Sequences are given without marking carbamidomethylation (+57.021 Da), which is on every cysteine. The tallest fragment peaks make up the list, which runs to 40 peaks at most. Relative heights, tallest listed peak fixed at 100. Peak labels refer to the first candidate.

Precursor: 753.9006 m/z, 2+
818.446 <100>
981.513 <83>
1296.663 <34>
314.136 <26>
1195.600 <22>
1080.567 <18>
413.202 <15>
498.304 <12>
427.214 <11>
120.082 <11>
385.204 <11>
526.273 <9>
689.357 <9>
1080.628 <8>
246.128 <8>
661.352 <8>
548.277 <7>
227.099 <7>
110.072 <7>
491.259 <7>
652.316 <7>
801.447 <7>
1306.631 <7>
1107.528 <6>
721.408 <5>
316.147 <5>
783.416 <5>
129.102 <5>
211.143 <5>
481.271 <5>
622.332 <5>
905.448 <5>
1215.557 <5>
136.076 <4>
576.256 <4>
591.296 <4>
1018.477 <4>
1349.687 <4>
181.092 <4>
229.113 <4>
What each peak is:
818.446,y7
981.513,y8
1296.663,y11
314.136,int PTD
1195.600,y10
1080.567,y9
413.202,int PTDV
427.214,b4
689.357,b6
661.352,a6
491.259,y8 2+
721.408,y6
316.147,int TDV
211.143,b2
622.332,y5
136.076,imm(Y)
Candidates, best first: {"LPTDVYPVNYGLR": "very high, 99%"}
Modified residues: none
Chemical formula: C70H107N17O20
Monoisotopic mass: 1505.7878 Da
Intensity explained: 70%
Bonds covered: 7 of 12
Precursor neutral mass: 1505.787 Da

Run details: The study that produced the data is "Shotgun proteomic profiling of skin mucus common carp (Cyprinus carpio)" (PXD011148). Sampled organism(s): Cyprinus carpio. Recorded for this sample: material: skin mucus; treatment: Ichthyophthirius multifiliis exposure by cohabitation; time: 9 days post-exposure; group: exposed 9 days. Proteolysis was carried out with trypsin. The peptides were measured on TripleTOF 5600.